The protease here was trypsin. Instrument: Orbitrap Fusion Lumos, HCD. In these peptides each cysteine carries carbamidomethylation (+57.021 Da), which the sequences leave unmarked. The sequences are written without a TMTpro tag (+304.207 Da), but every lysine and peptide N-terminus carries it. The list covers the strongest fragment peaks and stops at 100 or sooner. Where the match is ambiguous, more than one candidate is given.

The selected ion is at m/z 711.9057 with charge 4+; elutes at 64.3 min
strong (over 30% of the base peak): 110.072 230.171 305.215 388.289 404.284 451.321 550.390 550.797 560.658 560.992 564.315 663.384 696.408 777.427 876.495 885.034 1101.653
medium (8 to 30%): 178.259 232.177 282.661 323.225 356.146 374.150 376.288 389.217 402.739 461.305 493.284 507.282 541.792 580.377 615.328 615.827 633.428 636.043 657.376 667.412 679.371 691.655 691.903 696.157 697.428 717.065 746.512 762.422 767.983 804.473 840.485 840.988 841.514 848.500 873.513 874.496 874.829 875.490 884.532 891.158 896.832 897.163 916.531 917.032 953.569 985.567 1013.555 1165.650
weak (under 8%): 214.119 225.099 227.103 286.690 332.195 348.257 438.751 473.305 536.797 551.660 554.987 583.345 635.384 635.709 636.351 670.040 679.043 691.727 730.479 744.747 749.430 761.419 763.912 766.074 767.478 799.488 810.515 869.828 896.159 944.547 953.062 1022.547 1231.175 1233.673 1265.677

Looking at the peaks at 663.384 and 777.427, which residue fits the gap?
Taking the difference yields 114.043, in agreement with asparagine (N), residue mass 114.043.

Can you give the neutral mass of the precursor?
The calculation (m/z − 1.00728) × 4 returns 2843.594 Da.

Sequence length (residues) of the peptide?
A total of 16 residues.

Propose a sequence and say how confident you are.
VCVNVHSFKPEELM(ox)VK
Estimated probability: 99%
Not ruled out: none close

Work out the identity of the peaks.
777.43: b4, 451.32: y1, 876.50: b5, 110.07: H immonium, 560.99: b9(3+) iso1, 550.39: y2, 564.32: b2, 305.22: whole tag, 1101.65: y7-64, 404.28: b1, 663.38: b3, 560.66: b9(3+), 550.80: b7(2+), 885.03: y10-64(2+) iso1, 633.43: y3-64, 667.41: int. SFK, 1165.65: y7, 840.99: b9(2+) iso1, 917.03: y10(2+) iso1, 507.28: b6(2+), 884.53: y10-64(2+), 541.79: b7-18(2+), 848.50: a5, 985.57: a6, 804.47: int. HSFK, 840.49: b9(2+), 767.98: y8-64(2+) iso1, 615.83: b8-18(2+) iso1, 746.51: y4-64, 697.43: y3, 916.53: y10(2+), 376.29: a1, 356.15: int. PEE, 615.33: b8-18(2+), 1013.56: b6, 580.38: int. FK, 374.15: int. CVN, 767.48: y8-64(2+), 810.52: y4, 214.12: int. VN, 749.43: a4, 225.10: int. HS, 635.38: a3, 799.49: y8(2+), 679.04: b12(3+), 227.10: int. PE

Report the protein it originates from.
Heat shock protein beta-8 (Hspb8, Q9JK92), residues 98 to 113.

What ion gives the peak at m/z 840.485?
The peak at m/z 840.485 is b9(2+): the first 9 residues (VCVNVHSFK), charge 2+.